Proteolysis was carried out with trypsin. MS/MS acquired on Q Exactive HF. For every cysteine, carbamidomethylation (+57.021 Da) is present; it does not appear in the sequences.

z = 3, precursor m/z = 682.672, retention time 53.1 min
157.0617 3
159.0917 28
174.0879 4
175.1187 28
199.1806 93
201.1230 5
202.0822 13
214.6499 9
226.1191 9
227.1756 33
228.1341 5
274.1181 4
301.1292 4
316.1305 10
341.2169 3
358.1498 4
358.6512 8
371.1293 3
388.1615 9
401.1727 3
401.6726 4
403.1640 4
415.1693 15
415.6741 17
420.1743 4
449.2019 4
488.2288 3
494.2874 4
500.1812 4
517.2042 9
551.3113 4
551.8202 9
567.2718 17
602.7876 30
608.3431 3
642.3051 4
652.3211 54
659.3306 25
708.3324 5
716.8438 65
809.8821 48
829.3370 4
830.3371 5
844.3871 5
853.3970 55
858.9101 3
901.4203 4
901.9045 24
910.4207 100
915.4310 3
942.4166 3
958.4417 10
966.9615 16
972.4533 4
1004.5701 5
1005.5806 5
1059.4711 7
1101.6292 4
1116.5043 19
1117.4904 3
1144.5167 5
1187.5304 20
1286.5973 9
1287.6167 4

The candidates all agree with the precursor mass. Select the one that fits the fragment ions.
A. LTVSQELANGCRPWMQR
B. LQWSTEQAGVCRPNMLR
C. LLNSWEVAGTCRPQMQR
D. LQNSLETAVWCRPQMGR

C.

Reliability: confident, 99%
Ion assignments:
159.0917 Imm-W
174.0879 NS-CO internal
175.1187 y1
199.1806 a2
202.0822 NS internal
226.1191 PQ internal
227.1756 b2
228.1341 LN internal
274.1181 SW internal
316.1305 WE internal
341.2169 b3
388.1615 NSW internal
403.1640 SWE internal
488.2288 y7++
517.2042 NSWE internal
567.2718 y9++
602.7876 y10++
642.3051 y5-NH3
652.3211 y11++
659.3306 y5
708.3324 y12-NH3++
716.8438 y12++
809.8821 y13++
844.3871 y14-H2O++
853.3970 y14++
901.4203 y15-H2O++
901.9045 y15-NH3++
910.4207 y15++
958.4417 y7-NH3
966.9615 y16++
1116.5043 y9-NH3
1187.5304 y10-NH3
1286.5973 y11-NH3